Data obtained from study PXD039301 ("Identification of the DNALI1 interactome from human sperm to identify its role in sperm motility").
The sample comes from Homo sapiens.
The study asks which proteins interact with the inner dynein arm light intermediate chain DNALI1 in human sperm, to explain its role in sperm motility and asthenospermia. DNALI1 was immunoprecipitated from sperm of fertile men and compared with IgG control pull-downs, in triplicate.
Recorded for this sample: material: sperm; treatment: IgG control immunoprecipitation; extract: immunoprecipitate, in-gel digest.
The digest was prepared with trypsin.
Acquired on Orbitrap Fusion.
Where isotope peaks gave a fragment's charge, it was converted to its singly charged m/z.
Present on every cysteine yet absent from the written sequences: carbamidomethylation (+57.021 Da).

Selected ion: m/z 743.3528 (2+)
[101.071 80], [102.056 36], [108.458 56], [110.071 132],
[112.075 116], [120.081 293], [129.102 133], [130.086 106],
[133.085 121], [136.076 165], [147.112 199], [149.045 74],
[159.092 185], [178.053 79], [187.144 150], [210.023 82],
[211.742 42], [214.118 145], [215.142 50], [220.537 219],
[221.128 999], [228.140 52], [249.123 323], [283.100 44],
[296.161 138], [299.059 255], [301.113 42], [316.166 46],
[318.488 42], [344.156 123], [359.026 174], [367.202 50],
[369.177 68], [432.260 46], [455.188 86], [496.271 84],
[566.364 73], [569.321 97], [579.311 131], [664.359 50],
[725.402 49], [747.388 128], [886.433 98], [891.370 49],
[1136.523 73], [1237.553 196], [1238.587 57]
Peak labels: imm(H) = 110.071 | imm(F) = 120.081 | y1-H2O = 129.102 | y1-NH3 = 130.086 | imm(Y) = 136.076 | y1 = 147.112 | imm(W) = 159.092 | a2 = 221.128 | b2 = 249.123 | y3 = 432.260 | internal WMH = 455.188 | y4 = 569.321 | y6 = 886.433 | y8 = 1136.523
Peptide candidates:
- TFTSYWMHWVK (confidence 0.99)
Mods: none | Elemental formula: C73H96N16O16S | Matched intensity: 49% | Cleavages seen: 6 of 10 | Measured neutral mass: 1484.691 Da | Specificity: one end was not made by the enzyme | Stretches of unproven order: T1-F2, S4-Y5, W6-M7, W9-V10